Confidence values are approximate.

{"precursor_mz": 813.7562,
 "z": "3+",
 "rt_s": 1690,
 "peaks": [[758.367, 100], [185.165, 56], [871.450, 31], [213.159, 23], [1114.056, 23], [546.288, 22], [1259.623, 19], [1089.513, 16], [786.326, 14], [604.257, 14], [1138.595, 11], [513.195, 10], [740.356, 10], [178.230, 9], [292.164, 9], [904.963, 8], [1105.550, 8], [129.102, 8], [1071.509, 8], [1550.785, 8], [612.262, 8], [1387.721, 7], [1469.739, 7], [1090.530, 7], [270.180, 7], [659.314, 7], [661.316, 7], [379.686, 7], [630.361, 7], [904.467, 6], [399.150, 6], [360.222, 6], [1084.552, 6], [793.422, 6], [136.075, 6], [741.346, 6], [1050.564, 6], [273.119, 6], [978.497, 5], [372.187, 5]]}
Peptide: VLGSGAFGTVYKGIW[+31.9898]IPDGENVK
Reliability: very likely, 90%
Elemental formula: C112H171N27O34 | Calculated mass: 2438.2482 Da | Share of listed intensity explained: 81% | Bonds covered: 12 of 22 | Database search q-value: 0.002 | Protein match: Receptor tyrosine-protein kinase erbB-2 (ERBB2, P04626) | Position in protein: 725-747
Ions assigned:
mz,ion
758.367,y7+
185.165,a2+
871.450,y8+
213.159,b2+
1114.056,y21++
546.288,y5+
1259.623,y11+
1089.513,y9+
513.195,int. PDGEN
740.356,y7-H2O+
292.164,int. YK
904.963,y16++ isotope
1105.550,y21-NH3++
129.102,y1-H2O+
1071.509,y9-H2O+
1550.785,y13+
612.262,int. PDGENV
1387.721,y12+
270.180,b3+
661.316,y6+
379.686,y7++
904.467,y16++
399.150,int. PDGE
360.222,y3+
136.075,immonium Y
741.346,y7-NH3+
273.119,int. GSGA

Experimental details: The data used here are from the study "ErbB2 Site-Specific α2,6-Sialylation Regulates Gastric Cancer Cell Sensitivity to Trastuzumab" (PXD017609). Sample from Homo sapiens. The study maps site-specific N-glycosylation of the ErbB2 receptor in gastric cancer cells and asks how ST6Gal1-mediated alpha2,6-sialylation affects trastuzumab sensitivity. ErbB2 was immunoprecipitated from NCI-N87 wild-type and three CRISPR ST6GAL1 knockout clones (two biological replicates), gel-purified and analysed by glycoproteomics. Sample details: material: ErbB2 immunoprecipitate, gel band. Digestion: trypsin. Instrument and fragmentation method: Orbitrap Fusion, HCD.